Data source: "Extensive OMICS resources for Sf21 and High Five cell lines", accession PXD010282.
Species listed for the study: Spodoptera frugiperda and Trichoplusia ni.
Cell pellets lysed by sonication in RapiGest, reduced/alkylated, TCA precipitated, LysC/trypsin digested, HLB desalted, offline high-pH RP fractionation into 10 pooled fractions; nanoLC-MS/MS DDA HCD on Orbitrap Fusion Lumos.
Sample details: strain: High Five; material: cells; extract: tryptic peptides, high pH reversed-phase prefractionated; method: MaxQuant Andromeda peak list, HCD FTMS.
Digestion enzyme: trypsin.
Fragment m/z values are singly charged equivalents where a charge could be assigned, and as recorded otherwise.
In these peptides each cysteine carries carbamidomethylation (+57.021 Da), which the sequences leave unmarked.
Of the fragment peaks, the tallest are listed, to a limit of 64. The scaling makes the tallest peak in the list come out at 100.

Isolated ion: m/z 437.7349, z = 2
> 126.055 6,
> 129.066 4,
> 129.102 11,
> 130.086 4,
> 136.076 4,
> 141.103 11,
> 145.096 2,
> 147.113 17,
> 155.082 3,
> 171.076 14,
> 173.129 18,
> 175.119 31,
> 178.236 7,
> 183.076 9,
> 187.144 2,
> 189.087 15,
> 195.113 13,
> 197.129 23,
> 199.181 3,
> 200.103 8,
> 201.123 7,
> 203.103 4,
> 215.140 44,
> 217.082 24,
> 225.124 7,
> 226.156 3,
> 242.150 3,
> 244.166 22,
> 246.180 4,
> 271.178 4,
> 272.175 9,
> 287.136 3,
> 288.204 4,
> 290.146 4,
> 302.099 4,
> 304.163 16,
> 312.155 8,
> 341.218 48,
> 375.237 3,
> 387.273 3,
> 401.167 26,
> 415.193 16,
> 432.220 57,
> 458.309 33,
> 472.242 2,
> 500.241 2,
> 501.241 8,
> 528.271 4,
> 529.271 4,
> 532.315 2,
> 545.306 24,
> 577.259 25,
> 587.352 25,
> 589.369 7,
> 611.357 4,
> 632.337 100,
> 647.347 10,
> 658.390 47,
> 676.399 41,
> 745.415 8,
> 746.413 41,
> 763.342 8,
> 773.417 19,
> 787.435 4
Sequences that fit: {"TDAEAVLR": 0.99}
PTMs: none | Monoisotopic mass: 873.4556 Da | Mass error: -0.4 ppm | Matched intensity: 22% | Observed mass: 873.455 Da | Order not shown by the fragments: none
Labelled peaks: 175.119: y1 | 189.087: a2 | 217.082: b2 | 271.178: y2-NH3 | 288.204: y2 | 387.273: y3 | 458.309: y4 | 587.352: y5 | 658.390: y6 | 773.417: y7